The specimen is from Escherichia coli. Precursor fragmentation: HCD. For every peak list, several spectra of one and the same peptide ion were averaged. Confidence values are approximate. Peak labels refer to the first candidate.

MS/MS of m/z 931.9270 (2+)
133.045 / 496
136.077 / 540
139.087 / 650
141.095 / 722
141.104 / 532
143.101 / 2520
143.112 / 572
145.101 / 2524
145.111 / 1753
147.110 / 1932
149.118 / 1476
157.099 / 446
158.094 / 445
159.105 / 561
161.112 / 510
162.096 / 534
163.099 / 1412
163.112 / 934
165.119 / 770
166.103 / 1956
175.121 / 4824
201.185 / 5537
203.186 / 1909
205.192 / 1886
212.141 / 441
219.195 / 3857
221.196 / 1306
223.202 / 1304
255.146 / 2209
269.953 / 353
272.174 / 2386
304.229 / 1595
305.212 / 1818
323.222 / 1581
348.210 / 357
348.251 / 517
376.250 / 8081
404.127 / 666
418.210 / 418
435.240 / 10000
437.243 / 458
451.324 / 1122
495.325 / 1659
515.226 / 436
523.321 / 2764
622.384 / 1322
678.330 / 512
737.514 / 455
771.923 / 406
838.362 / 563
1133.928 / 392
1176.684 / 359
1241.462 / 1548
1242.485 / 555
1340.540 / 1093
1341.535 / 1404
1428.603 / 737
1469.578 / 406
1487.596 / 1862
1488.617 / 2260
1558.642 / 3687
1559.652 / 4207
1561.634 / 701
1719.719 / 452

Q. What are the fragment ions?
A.
ion	m/z
y1	175.121
y2	272.174
y3	435.240
y6	678.330
y7	838.362
y10	1241.462
y11	1340.540
y12	1487.596
b1	376.250
b2	523.321
b3	622.384
b10	1428.603
y1-NH3	158.094
y2-NH3	255.146
y3-NH3	418.210
y12-H2O	1469.578
a1	348.251
a2	495.325
internal C[Carbamidomethyl]NE	404.127
imm(C(cam))	133.045
imm(Y)	136.077
whole tag	305.212
y10 13C	1242.485
y11 13C	1341.535
y12 13C	1488.617

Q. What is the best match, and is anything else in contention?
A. [iTRAQ8plex]-AFVC[Carbamidomethyl]NEC[Carbamidomethyl]GADYPR
Estimated probability: 0.99

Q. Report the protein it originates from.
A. DNA repair protein RadA (radA, P24554), residues 8 to 20.

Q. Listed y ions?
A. y1, y2, y3, y6, y7, y10, y11 and y12.

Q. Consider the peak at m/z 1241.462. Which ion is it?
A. m/z 1241.462 is due to y10, that is, the last 10 residues (CNECGADYPR), charge 1+.